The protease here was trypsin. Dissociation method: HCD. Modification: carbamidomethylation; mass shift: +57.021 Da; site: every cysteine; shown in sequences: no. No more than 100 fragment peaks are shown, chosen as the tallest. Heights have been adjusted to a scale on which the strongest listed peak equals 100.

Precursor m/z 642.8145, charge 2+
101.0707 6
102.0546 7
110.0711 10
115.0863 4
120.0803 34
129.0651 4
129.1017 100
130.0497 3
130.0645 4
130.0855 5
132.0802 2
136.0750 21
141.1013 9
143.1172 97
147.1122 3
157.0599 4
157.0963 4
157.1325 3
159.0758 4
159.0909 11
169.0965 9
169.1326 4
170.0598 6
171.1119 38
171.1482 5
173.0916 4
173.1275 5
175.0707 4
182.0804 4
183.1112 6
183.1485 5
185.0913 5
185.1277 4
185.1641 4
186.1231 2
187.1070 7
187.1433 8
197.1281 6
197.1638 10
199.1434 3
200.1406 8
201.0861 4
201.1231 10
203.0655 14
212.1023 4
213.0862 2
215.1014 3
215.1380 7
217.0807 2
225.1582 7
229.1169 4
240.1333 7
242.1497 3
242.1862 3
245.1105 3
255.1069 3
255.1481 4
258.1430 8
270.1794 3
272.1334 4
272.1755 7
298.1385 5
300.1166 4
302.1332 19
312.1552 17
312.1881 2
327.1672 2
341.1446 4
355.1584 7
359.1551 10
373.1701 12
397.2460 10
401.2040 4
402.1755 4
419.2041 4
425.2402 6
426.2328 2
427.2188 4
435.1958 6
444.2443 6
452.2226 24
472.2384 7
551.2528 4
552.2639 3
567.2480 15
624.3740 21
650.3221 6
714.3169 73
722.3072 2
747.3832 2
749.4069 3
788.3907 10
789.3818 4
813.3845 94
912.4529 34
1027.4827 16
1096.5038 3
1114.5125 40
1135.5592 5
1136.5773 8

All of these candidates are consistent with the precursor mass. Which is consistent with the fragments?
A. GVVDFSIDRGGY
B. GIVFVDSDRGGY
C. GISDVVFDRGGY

Candidate C, GISDVVFDRGGY. Number of matched b and y ions: 4 for A, 6 for B and 12 for C.

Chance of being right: 0.99
Ion assignments: immonium F = 120.0803 | immonium Y = 136.0750 | a2 = 143.1172 | b2 = 171.1119 | int VV-CO = 171.1482 | int IS-CO = 173.1275 | int SD-CO = 175.0707 | y1 = 182.0804 | int IS-H2O = 183.1112 | int DV-CO = 187.1070 | int VV = 199.1434 | int IS = 201.1231 | int SD = 203.0655 | int DV = 215.1014 | b3-H2O = 240.1333 | b3 = 258.1430 | int DR = 272.1334 | int SDV = 302.1332 | b4-H2O = 355.1584 | b4 = 373.1701 | int SDVV = 401.2040 | int FDR = 419.2041 | y4-NH3 = 435.1958 | a5 = 444.2443 | y4 = 452.2226 | b5 = 472.2384 | y5 = 567.2480 | y6 = 714.3169 | y7 = 813.3845 | y8 = 912.4529 | y9 = 1027.4827 | y10-H2O = 1096.5038 | y10 = 1114.5125